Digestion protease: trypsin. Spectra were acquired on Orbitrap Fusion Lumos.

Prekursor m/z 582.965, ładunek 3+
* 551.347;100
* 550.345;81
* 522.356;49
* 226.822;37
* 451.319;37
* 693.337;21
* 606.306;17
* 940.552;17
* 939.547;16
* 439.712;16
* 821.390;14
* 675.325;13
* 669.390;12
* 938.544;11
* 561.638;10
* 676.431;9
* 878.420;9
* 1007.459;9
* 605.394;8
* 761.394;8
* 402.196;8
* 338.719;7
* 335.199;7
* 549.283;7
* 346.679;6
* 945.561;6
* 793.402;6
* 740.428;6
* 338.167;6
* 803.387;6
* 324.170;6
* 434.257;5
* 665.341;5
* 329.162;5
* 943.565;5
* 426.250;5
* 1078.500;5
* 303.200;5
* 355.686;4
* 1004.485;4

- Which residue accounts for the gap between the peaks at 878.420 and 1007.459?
  Here the gap is 129.039, a match for glutamate (E) with its residue mass of 129.043.

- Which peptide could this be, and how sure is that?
  [TMTpro]-EDGSQGEAM[Oxidation]AK[TMTpro], secure, 99%

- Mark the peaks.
  y3-CH4SO 2+ at 303.200, y3 2+ at 335.199, b1 at 434.257, y1 at 451.319, y2 at 522.356, b2 at 549.283, y3-CH4SO at 605.394, b3 at 606.306, a4 at 665.341, y3 at 669.390, b4-H2O at 675.325, y4-CH4SO at 676.431, b4 at 693.337, y4 at 740.428, a5 at 793.402, b5-H2O at 803.387, b5 at 821.390, b6 at 878.420, b7 at 1007.459, b8 at 1078.500

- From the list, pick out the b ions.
  b1, b2, b3, b4, b5, b6, b7 and b8.